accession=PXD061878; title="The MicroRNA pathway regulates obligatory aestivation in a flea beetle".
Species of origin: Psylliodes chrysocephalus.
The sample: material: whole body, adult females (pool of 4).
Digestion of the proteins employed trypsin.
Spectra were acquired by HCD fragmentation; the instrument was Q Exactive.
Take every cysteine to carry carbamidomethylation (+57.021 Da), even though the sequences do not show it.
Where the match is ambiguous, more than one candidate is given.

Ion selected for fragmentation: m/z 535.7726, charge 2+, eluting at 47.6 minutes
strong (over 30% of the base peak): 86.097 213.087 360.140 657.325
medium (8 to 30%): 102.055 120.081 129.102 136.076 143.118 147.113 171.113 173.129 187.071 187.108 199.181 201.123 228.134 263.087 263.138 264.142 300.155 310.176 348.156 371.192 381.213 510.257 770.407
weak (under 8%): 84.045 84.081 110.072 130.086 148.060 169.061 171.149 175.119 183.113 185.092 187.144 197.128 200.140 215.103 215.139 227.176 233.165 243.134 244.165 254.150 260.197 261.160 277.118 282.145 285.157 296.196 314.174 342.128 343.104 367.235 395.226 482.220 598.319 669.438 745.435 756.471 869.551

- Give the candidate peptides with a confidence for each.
  1) VQGLEAIPDE 0.99

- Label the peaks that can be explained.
  148.060 → y1
263.087 → y2
360.140 → y3
228.134 → b2
285.157 → b3
598.319 → b6
342.128 → y3-H2O
381.213 → b4-NH3
510.257 → b5-NH3
200.140 → a2
282.145 → int GLE-H2O
300.155 → int GLE
371.192 → int GLEA
84.045 → E-H2O immonium
86.097 → L/I immonium
102.055 → E immonium

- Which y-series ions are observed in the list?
  y1, y2 and y3.

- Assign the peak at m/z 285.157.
  What appears at m/z 285.157 is b3, namely the first 3 residues (VQG), charge 1+.

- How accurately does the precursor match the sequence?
  The m/z calculates to 535.7719, so the error is +1.4 ppm.